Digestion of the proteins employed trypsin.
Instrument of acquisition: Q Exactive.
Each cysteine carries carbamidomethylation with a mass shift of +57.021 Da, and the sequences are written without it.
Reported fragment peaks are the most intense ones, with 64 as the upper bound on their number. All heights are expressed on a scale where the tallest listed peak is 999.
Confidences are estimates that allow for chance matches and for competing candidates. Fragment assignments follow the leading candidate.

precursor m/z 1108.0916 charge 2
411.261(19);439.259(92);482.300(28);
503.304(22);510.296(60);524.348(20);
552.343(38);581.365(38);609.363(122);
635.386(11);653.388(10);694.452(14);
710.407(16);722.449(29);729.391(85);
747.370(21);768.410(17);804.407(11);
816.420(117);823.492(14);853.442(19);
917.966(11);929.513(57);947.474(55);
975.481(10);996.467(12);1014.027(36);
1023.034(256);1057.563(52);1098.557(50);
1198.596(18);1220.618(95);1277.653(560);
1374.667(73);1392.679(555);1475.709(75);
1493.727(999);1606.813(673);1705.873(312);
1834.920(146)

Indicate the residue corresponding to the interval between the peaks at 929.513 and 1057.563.
Taking the difference yields 128.050, in agreement with glutamine (Q), residue mass 128.059.

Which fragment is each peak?
y6 (729.391), y7 (816.420), y8 (929.513), y9 (1057.563), y10 (1220.618), y11 (1277.653), y12 (1392.679), y13 (1493.727), y13^2+ (747.370), y14 (1606.813), y15 (1705.873), y15^2+ (853.442), y16 (1834.920), y16^2+ (917.966), y18^2+ (1023.034), b5 (510.296), b6 (609.363), b7 (722.449), b8 (823.492), y12-H2O (1374.667), y13-H2O (1475.709), y18-H2O^2+ (1014.027), a5 (482.300), a6 (581.365), a7 (694.452), int. PLEV (439.259), int. PLEVI (552.343), int. PLEVIT (653.388)

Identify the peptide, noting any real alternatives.
GLPLEVITN(deam)GYQISPEEAKR
Certainty: 0.99
Next best: none close

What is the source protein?
12S seed storage protein CRB (CRB, P15456), residues 413 to 432.

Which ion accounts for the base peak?
At m/z 1493.727: y13, corresponding to the last 13 residues (TNGYQISPEEAKR), charge 1+.

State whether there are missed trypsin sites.
1 in total, after K19.

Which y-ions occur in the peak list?
y6, y7, y8, y9, y10, y11, y12, y13, y14, y15, y16 and y18.